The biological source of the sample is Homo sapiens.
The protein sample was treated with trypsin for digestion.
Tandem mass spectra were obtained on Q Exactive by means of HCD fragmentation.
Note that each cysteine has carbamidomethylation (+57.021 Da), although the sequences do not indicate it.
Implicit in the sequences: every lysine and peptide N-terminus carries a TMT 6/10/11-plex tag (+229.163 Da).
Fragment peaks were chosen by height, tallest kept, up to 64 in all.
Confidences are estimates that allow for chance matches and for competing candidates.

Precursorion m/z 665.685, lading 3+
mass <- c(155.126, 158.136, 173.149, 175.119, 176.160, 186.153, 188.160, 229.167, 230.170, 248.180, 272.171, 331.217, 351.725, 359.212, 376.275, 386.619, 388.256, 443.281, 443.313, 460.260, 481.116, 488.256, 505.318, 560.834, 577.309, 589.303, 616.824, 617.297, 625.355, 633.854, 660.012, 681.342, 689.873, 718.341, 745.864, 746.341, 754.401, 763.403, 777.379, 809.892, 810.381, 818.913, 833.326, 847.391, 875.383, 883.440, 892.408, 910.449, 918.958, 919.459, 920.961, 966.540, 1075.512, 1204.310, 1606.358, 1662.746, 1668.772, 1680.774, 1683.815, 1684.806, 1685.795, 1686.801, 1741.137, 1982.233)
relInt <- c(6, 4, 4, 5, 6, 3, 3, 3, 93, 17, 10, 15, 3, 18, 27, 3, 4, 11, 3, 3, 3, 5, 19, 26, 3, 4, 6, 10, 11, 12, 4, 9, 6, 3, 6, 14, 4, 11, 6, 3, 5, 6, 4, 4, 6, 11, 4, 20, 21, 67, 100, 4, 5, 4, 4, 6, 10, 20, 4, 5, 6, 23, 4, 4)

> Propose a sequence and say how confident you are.
EEEEEKEEEK - confident

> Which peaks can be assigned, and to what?
230.170 tag ion, 331.217 a1, 359.212 b1, 376.275 y1, 460.260 a2, 488.256 b2, 505.318 y2, 560.834 y5(2+), 589.303 a3, 616.824 b6(2+), 617.297 b3, 625.355 y6(2+), 660.012 p-NH3(3+), 681.342 b7(2+), 689.873 y7(2+), 718.341 a4, 745.864 b8(2+), 746.341 b4, 754.401 y8(2+), 763.403 y4, 810.381 b9(2+), 818.913 y9(2+), 847.391 a5, 875.383 b5

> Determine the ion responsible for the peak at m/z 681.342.
Peak m/z 681.342 -> b7(2+): the first 7 residues (EEEEEKE), charge 2+.

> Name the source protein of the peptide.
Calnexin (CANX, P27824), residues 526 to 535.

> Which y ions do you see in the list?
y1, y2, y4, y5, y6, y7, y8 and y9.

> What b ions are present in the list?
b1, b2, b3, b4, b5, b6, b7, b8 and b9.